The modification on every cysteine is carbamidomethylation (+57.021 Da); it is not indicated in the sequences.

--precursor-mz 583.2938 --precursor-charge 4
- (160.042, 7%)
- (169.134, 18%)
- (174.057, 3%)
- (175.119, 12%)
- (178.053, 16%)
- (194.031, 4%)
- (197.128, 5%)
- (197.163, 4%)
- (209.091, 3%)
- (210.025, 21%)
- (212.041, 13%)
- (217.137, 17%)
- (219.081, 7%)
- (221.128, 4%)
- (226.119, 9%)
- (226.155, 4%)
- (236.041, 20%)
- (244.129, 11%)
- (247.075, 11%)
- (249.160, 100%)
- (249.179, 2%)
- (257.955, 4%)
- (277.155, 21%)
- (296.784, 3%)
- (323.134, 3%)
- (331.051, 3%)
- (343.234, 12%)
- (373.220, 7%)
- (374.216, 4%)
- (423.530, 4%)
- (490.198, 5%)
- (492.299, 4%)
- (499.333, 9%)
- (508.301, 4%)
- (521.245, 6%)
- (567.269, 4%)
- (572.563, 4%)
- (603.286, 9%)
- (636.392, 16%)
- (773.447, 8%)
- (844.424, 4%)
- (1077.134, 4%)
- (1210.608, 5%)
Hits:
1. YLMDDKLQLCNYHHRPVK [90%]
Modified residues: only the fixed ones | Formula: C103H160N30O28S2 | Calculated mass: 2329.1460 Da | Error: +0.1 ppm | Backbone bonds with an ion: 6 of 17 | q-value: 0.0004 | Organism: Leishmania tarentolae | Measured neutral mass: 2329.146 Da
Assignments:
343.234  y3
499.333  y4
636.392  y5
773.447  y6
1210.608  y9
277.155  b2
249.160  a2
490.198  MDDK internal

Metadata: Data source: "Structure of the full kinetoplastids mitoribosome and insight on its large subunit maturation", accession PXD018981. The study covers Leishmania tarentolae and Trypanosoma cruzi cruzi. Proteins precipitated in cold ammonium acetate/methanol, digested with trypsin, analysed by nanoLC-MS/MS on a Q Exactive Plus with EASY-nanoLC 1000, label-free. enzyme=trypsin. Precursors were fragmented using HCD.